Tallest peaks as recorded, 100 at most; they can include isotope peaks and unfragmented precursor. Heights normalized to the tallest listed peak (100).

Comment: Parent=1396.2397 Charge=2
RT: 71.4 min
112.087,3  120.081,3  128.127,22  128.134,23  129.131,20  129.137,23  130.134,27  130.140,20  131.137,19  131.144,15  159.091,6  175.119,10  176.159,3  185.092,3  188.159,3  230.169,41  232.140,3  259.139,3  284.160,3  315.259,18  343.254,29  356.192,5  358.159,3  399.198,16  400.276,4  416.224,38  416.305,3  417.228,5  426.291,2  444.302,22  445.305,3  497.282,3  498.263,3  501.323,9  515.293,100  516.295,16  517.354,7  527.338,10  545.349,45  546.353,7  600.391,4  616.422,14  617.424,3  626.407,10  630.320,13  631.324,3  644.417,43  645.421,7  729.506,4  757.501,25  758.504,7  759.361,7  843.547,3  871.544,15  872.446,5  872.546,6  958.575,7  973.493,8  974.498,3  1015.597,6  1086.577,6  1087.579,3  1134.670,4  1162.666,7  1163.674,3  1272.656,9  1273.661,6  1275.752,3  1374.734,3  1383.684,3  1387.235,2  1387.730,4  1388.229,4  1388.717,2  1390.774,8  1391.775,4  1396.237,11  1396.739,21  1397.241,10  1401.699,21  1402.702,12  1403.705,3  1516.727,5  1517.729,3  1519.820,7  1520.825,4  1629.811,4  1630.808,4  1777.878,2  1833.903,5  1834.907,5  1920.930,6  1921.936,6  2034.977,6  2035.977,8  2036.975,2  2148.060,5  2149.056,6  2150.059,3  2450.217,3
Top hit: (+229.16)-LTTVLNSGFLDEWLTLEDVPSGR - 0.99
Modified residues: a TMT 6/10/11-plex tag on the N-terminus; Formula: C123[13C]4H200N29[15N]O40; Monoisotopic mass: 2790.4643 Da; Mass error: +0.2 ppm; Bonds covered: 21 of 22; Source protein: Extended synaptotagmin-1 (ESYT1, Q9BSJ8)
Peak assignments: 112.09 = imm. R-NH3, 120.08 = imm. F, 128.13 = reporter ion, 128.13 = reporter ion, 129.13 = reporter ion, 129.14 = reporter ion, 130.13 = reporter ion, 130.14 = reporter ion, 131.14 = reporter ion, 131.14 = reporter ion, 159.09 = imm. W, 175.12 = y_1, 185.09 = internal PS, 230.17 = whole tag, 232.14 = y_2, 284.16 = internal VPS, 315.26 = a_1, 343.25 = b_1, 358.16 = internal LDE, 399.20 = y_4-NH3, 416.22 = y_4, 416.31 = a_2, 417.23 = y_4 isotope, 426.29 = b_2-H2O, 444.30 = b_2, 445.31 = b_2 isotope, 497.28 = y_5-H2O, 498.26 = y_5-NH3, 515.29 = y_5, 516.30 = y_5 isotope, 517.35 = a_3, 527.34 = b_3-H2O, 545.35 = b_3, 546.35 = b_3 isotope, 616.42 = a_4, 617.42 = a_4 isotope, 626.41 = b_4-H2O, 630.32 = y_6, 631.32 = y_6 isotope, 644.42 = b_4, 645.42 = b_4 isotope, 729.51 = a_5, 757.50 = b_5, 758.50 = b_5 isotope, 759.36 = y_7, 843.55 = a_6, 871.54 = b_6, 872.45 = y_8, 872.55 = b_6 isotope, 958.58 = b_7, 973.49 = y_9, 974.50 = y_9 isotope, 1015.60 = b_8, 1086.58 = y_10, 1087.58 = y_10 isotope, 1134.67 = a_9, 1162.67 = b_9, 1163.67 = b_9 isotope, 1272.66 = y_11, 1273.66 = y_11 isotope, 1275.75 = b_10, 1383.68 = y_12-H2O, 1387.24 = precursor-H2O^2, 1387.73 = precursor-H2O^2 isotope, 1388.23 = precursor-H2O^2 2nd isotope, 1390.77 = b_11, 1391.78 = b_11 isotope, 1396.24 = precursor^2, 1396.74 = precursor^2 isotope, 1397.24 = precursor^2 2nd isotope, 1401.70 = y_12, 1402.70 = y_12 isotope, 1403.71 = y_12 2nd isotope, 1516.73 = y_13, 1517.73 = y_13 isotope, 1519.82 = b_12, 1520.83 = b_12 isotope, 1629.81 = y_14, 1630.81 = y_14 isotope, 1833.90 = y_16, 1834.91 = y_16 isotope, 1920.93 = y_17, 1921.94 = y_17 isotope, 2034.98 = y_18, 2035.98 = y_18 isotope, 2036.98 = y_18 2nd isotope, 2148.06 = y_19, 2149.06 = y_19 isotope, 2150.06 = y_19 2nd isotope

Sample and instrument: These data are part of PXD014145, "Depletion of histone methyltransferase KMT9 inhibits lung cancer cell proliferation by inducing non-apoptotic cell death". Sample source (organism): Homo sapiens. Sample details: strain: A549; material: cells; time: 3 days after transfection; medium: DMEM with 10% fetal calf serum; mixed conditions: siControl and siKMT9alpha knock-down, 4 replicates each. The peptides come from proteins digested with trypsin. Fragment spectra were generated by HCD and measured on Q Exactive.